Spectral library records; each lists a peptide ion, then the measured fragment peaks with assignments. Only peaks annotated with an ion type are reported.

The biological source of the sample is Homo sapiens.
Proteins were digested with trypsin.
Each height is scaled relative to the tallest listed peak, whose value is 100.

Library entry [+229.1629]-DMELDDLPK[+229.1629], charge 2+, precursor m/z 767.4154
230.17 89 intact tag
345.20 52 b1
376.28 43 y1
473.33 100 y2
476.24 11 b2
577.28 11 a3
586.41 47 y3
605.28 34 b3
701.44 10 y4
833.40 36 b5
948.42 97 b6
1061.50 31 b7
Confidence: secure

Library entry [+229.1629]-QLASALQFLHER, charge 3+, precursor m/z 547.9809
102.06 10 Imm-E
110.07 100 Imm-H
120.08 16 Imm-F
175.12 21 y1
230.17 19 intact tag
251.15 15 LH internal
358.23 33 b1
471.31 16 b2
542.35 39 b3
554.30 14 y4
611.37 17 b4-H2O
629.38 19 b4
700.42 23 b5
701.37 41 y5
Confidence: secure

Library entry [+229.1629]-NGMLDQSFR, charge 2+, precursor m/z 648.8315
120.08 81 Imm-F
158.09 23 y1-NH3
175.12 79 y1
230.17 88 intact tag
305.16 15 y2-NH3
344.21 23 b1
504.28 16 a3
519.27 19 y4-H2O
532.28 45 b3
537.28 100 y4
645.36 20 b4
760.40 70 b5
888.43 19 b6
Confidence: secure